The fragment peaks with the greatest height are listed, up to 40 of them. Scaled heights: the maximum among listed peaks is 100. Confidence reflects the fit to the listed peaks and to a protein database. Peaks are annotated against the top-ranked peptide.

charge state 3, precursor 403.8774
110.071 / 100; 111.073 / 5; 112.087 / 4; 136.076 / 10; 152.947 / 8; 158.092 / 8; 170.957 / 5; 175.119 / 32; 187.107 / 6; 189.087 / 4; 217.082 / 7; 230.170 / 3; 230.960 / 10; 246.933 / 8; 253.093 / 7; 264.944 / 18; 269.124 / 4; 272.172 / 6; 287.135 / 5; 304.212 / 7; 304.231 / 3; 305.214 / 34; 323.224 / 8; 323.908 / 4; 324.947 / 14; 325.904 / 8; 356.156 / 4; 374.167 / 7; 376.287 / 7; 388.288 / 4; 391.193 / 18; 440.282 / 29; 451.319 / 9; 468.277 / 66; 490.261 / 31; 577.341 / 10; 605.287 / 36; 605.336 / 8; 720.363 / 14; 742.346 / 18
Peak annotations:
ion	m/z
y1 +R	175.119
y3 +SE	391.193
y4 +V	490.261
y5 +D	605.287
y6 +H	742.346
b1 +(+304.21)-Y	468.277
b2 +H	605.336
b3 +D	720.363
y1-NH3	158.092
y2-NH3	287.135
y3-NH3	374.167
a1	440.282
a2	577.341
internal-VS	187.107
internal-SE-CO	189.087
internal-SE	217.082
internal-HD	253.093
immonium H	110.071
immonium R-NH3	112.087
immonium Y	136.076
cleaved tag	305.214
immonium H isotope	111.073
Interpretation: (+304.21)-YHDVSER
Probability correct: 98%
PTMs: a TMTpro tag on the N-terminus | Molecular formula: C46[13C]7H81N13[15N]2O17 | Precursor error: -0.6 ppm | Share of listed intensity explained: 78% | Protein match: Phosphatidylinositol-glycan-specific phospholipase D (Gpld1, O70362) | Location: 80-86 | Organism: Mus musculus | Order not shown by the fragments: S5-E6

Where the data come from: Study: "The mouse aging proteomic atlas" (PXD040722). The analysed material came from Mus musculus. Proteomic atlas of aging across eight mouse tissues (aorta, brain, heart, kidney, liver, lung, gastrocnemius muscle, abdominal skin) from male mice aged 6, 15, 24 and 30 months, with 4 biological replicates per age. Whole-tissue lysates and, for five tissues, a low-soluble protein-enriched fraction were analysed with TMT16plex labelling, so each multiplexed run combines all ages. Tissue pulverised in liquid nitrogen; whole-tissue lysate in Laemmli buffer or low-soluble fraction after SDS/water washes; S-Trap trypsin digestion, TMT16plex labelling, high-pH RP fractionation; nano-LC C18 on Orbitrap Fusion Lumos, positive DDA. The enzyme used for digestion was trypsin. Analysis was carried out on Orbitrap Fusion Lumos.